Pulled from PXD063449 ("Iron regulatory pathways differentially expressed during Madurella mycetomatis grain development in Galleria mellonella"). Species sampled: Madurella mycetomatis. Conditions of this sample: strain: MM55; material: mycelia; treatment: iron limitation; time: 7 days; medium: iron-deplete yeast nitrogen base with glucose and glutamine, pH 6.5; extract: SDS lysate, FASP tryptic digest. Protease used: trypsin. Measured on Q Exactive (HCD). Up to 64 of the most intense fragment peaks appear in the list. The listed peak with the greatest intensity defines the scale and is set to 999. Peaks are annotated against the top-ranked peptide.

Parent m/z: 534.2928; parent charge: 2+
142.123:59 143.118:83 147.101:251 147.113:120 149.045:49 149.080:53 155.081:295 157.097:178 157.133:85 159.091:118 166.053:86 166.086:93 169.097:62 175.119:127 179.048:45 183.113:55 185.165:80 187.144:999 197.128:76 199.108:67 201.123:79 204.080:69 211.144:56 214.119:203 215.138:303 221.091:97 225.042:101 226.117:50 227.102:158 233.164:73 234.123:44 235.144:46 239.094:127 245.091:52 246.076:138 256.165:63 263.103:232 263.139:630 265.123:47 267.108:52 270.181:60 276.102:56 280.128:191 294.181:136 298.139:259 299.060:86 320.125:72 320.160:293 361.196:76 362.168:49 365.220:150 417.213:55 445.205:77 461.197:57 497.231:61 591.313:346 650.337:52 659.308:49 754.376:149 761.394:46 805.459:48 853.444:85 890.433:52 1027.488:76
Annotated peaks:
- y(1) +K, 147.11
- y(2) +F, 294.18
- y(3) +A, 365.22
- y(5) +PE, 591.31
- y(6) +Y, 754.38
- y(7) +V, 853.44
- b(2) +TL, 215.14
- b(2)-H2O, 197.13
- a(2), 187.14
- int. PEA-H2O, 280.13
- int. PEA, 298.14
- int. PEAF, 445.21
ID: TLVYPEAFK [0.99]
Theoretical neutral mass: 1066.5699 Da; Bonds covered: 6 of 8; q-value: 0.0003; Organism: Madurella mycetomatis; Order not fixed by the main ion series: T1-L2, P5-E6